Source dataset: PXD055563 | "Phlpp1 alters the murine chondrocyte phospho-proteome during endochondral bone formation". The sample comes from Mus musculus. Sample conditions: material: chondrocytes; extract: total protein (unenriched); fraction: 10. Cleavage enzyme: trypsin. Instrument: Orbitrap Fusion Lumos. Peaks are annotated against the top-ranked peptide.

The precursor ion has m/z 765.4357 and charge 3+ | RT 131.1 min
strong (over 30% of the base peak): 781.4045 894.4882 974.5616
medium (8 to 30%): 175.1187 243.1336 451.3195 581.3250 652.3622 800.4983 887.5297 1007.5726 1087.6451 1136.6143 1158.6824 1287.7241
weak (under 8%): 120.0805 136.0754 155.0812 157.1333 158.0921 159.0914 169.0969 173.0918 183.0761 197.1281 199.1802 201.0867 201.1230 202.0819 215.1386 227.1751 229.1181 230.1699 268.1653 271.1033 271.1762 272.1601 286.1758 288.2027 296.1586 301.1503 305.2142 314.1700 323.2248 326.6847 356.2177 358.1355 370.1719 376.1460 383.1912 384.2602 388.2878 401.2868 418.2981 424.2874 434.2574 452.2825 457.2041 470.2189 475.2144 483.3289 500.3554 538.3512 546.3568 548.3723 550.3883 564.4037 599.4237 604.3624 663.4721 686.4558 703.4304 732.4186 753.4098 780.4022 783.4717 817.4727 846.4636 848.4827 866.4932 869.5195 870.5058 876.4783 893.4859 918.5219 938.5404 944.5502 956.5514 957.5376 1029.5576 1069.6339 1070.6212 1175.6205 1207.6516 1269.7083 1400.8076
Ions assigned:
- 175.1187: y1
- 288.2027: y2
- 401.2868: y3
- 500.3554: y4
- 599.4237: y5
- 686.4558: y6
- 800.4983: y7
- 887.5297: y8
- 974.5616: y9
- 1087.6451: y10
- 1158.6824: y11
- 1287.7241: y12
- 1400.8076: y13
- 452.2825: b1
- 581.3250: b2
- 652.3622: b3
- 781.4045: b4
- 894.4882: b5
- 1007.5726: b6
- 1136.6143: b7
- 1207.6516: b8
- 158.0921: y1-NH3
- 271.1762: y2-NH3
- 384.2602: y3-NH3
- 483.3289: y4-NH3
- 783.4717: y7-NH3
- 869.5195: y8-H2O
- 870.5058: y8-NH3
- 956.5514: y9-H2O
- 957.5376: y9-NH3
- 1069.6339: y10-H2O
- 1070.6212: y10-NH3
- 1269.7083: y12-H2O
- 848.4827: y16-H2O++
- 876.4783: b5-H2O
- 424.2874: a1
- 753.4098: a4
- 866.4932: a5
- 173.0918: internal-EA-CO
- 183.0761: internal-EA-H2O
- 199.1802: internal-IL-CO
- 201.0867: internal-EA
- 201.1230: internal-IS
- 202.0819: internal-SN
- 215.1386: internal-EI-CO
- 227.1751: internal-IL
- 243.1336: internal-EI
- 268.1653: internal-SVV-H2O
- 272.1601: internal-AIS
- 286.1758: internal-SVV
- 296.1586: internal-AEI-H2O
- 301.1503: internal-NSV
- 314.1700: internal-AEI
- 356.2177: internal-EIL
- 376.1460: internal-SSNS
- 120.0805: F immonium
- 305.2142: intact tag
Leading candidate: [TMTpro]-FEAEILEAISSNSVVIIR
Assignment confidence: 99%
Modified residues: a TMTpro tag on the N-terminus
Theoretical neutral mass: 2293.2854 Da
Error: -0.1 ppm
Bonds covered: 17 of 17
Source protein: ATP-dependent RNA helicase A (Dhx9, O70133)
Location: 395-412
Residues the ladder does not order: none